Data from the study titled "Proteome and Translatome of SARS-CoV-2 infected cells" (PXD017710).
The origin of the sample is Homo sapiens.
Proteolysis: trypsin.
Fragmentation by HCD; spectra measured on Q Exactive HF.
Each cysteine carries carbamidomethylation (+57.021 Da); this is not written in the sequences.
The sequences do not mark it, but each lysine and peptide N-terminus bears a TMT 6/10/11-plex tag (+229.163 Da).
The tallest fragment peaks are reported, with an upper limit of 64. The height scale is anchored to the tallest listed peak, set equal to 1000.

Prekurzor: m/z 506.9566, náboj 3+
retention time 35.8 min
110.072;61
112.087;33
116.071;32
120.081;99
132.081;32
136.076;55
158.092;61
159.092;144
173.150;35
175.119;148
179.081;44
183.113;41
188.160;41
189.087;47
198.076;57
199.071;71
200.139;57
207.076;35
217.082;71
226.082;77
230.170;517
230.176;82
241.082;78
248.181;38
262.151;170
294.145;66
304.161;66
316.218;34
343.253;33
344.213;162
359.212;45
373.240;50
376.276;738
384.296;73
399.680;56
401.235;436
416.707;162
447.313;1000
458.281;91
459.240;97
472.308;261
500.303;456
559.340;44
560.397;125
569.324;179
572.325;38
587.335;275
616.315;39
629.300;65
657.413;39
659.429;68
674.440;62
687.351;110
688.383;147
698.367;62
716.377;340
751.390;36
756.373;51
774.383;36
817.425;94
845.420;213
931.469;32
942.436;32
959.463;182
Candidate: NGVSEENLAK 99%
Chemical formula: C59[13C]8H113N15[15N]2O22
Calculated mass: 1517.8455 Da
Explained intensity: 69%
Precursor neutral mass: 1517.848 Da
Residues the ladder does not order: none
Peaks accounted for: y2 447.313, y1 376.276, tag ion 230.170, b3 500.303, b2 401.235, b5 716.377, b4 587.335, a3 472.308, b6 845.420, b7 959.463, b4-H2O 569.324, b1 344.213, a5 688.383, y3 560.397, a6 817.425, SE internal 217.082, SE-H2O internal 199.071, y4 674.440, b5-H2O 698.367, a2 373.240, SE-CO internal 189.087, a4 559.340, y4-NH3 657.413, a1 316.218, b7-NH3 942.436, a7 931.469